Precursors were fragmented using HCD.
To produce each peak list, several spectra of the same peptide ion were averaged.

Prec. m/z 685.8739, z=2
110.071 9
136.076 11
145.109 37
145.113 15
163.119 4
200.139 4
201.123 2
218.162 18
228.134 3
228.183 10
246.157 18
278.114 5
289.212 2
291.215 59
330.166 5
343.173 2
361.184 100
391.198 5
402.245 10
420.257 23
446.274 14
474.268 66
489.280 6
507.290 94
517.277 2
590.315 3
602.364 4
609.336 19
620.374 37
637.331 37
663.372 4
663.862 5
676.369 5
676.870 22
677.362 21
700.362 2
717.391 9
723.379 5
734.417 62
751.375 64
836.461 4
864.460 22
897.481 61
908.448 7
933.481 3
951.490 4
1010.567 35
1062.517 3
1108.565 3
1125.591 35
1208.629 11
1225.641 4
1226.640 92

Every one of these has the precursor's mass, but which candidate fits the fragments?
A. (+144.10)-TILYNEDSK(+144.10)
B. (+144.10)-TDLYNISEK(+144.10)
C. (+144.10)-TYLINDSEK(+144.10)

Select B ((+144.10)-TDLYNISEK(+144.10)). Matching b and y ions: 3 for A, 15 for B and 7 for C.

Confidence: 99%
Marked peaks: 136.076 imm(Y), 145.109 whole tag, 200.139 NI-28 internal, 201.123 IS internal, 218.162 a1, 228.134 NI internal, 246.157 b1, 278.114 YN internal, 291.215 y1, 330.166 ISE internal, 343.173 b2-18, 361.184 b2, 391.198 LYN internal, 402.245 y2-18, 420.257 y2, 446.274 a3, 474.268 b3, 489.280 y3-18, 507.290 y3, 602.364 y4-18, 609.336 a4, 620.374 y4, 637.331 b4, 676.870 p-18^2, 677.362 p-17^2, 717.391 y5-17, 723.379 a5, 734.417 y5, 751.375 b5, 836.461 a6, 864.460 b6, 897.481 y6, 933.481 b7-18, 951.490 b7, 1010.567 y7, 1062.517 b8-18, 1108.565 y8-17, 1125.591 y8